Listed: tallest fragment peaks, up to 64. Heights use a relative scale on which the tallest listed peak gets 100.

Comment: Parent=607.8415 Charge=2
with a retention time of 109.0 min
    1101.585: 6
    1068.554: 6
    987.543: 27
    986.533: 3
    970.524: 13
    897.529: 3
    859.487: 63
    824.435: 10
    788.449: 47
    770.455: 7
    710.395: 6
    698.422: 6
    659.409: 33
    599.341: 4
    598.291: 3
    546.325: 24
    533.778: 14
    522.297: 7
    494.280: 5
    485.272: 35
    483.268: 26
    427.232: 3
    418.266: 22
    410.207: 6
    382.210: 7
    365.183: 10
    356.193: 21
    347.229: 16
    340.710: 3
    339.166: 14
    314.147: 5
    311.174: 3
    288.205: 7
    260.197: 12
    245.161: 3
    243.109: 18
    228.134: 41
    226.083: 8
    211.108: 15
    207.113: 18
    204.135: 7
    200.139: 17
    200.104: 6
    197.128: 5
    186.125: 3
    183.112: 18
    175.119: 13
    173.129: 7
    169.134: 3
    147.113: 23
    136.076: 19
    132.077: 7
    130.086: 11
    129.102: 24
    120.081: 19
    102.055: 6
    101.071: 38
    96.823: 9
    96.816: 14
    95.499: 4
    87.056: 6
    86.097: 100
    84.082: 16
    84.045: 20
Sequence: LNQAEIQASIK (99%)
Precursor error: +1.5 ppm
Intensity explained: 71%
Backbone bonds with an ion: 10 of 10
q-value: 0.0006
Measured neutral mass: 1213.668 Da
Peptide ends: one end was not made by the enzyme
Order not shown by the fragments: none
Peak annotations:
| m/z | ion |
|---|---|
| 84.045 | imm. E-H2O |
| 84.082 | imm. K-NH3 |
| 86.097 | imm. L/I |
| 87.056 | imm. N |
| 101.071 | imm. Q |
| 102.055 | imm. E |
| 129.102 | y1-H2O |
| 130.086 | y1-NH3 |
| 147.113 | y1 |
| 200.104 | int. QA |
| 200.139 | a2 |
| 211.108 | b2-NH3 |
| 228.134 | b2 |
| 243.109 | int. NQ |
| 260.197 | y2 |
| 314.147 | int. NQA |
| 339.166 | b3-NH3 |
| 347.229 | y3 |
| 356.193 | b3 |
| 410.207 | b4-NH3 |
| 418.266 | y4 |
| 427.232 | b4 |
| 485.272 | y9-H2O++ |
| 494.280 | y9++ |
| 546.325 | y5 |
| 659.409 | y6 |
| 788.449 | y7 |
| 859.487 | y8 |
| 970.524 | y9-NH3 |
| 987.543 | y9 |
| 1101.585 | y10 |

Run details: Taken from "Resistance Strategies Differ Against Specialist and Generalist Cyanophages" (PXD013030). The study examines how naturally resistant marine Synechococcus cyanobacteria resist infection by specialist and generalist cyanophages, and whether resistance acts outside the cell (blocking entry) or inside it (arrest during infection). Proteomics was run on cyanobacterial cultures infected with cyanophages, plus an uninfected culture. Sample conditions: organism: Synechococcus; treatment: uninfected. Digestion was done with trypsin. The measurements used Q Exactive as the mass spectrometer and HCD for fragmentation.